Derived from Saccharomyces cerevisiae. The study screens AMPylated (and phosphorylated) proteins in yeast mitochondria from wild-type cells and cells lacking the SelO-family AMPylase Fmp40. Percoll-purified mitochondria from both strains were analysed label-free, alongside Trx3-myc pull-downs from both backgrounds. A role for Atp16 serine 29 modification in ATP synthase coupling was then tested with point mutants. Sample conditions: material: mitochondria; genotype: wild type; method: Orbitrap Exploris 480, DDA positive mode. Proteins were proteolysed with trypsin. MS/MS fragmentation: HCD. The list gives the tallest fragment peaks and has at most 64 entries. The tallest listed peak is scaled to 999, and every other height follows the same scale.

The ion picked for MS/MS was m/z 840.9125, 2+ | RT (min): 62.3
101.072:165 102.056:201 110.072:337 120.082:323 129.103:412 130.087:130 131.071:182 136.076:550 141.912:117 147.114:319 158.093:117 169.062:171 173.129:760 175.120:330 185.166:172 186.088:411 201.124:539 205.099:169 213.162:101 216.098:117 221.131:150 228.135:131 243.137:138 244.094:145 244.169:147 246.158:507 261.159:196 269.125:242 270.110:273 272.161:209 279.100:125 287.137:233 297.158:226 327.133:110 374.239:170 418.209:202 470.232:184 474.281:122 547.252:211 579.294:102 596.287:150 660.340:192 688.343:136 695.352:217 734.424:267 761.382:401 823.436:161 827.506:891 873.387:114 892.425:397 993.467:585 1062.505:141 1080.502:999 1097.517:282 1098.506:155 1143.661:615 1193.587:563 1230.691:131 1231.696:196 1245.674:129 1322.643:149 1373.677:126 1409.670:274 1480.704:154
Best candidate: SIASELSTMTIEGDAR, near certain, 99%
Mods: none | Chemical formula: C68H117N19O28S | Monoisotopic mass: 1679.8036 Da | Mass error: +4.1 ppm | Explained intensity: 46% | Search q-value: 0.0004 | Measured neutral mass: 1679.810 Da | Cleavage: one end was not made by the enzyme | Residues whose order the peaks leave open: S1-I2, G13-D14
Fragment ions:
101.072 165 none
102.056 201 imm. E
110.072 337 none
120.082 323 none
129.103 412 none
130.087 130 none
131.071 182 none
136.076 550 none
141.912 117 none
147.114 319 none
158.093 117 y1-NH3
169.062 171 none
173.129 760 a2
175.120 330 y1
185.166 172 none
186.088 411 none
201.124 539 b2
205.099 169 none
213.162 101 none
216.098 117 none
221.131 150 none
228.135 131 none
243.137 138 int EL
244.094 145 int GDA
244.169 147 a3
246.158 507 y2
261.159 196 none
269.125 242 none
270.110 273 none
272.161 209 b3
279.100 125 none
287.137 233 none
297.158 226 none
327.133 110 none
374.239 170 none
418.209 202 y4
470.232 184 b5-H2O
474.281 122 none
547.252 211 y5
579.294 102 none
596.287 150 none
660.340 192 y6
688.343 136 b7
695.352 217 none
734.424 267 none
761.382 401 y7
823.436 161 none
827.506 891 none
873.387 114 none
892.425 397 y8
993.467 585 y9
1062.505 141 y10-H2O
1080.502 999 y10
1097.517 282 none
1098.506 155 none
1143.661 615 none
1193.587 563 y11
1230.691 131 none
1231.696 196 none
1245.674 129 none
1322.643 149 y12
1373.677 126 none
1409.670 274 y13
1480.704 154 y14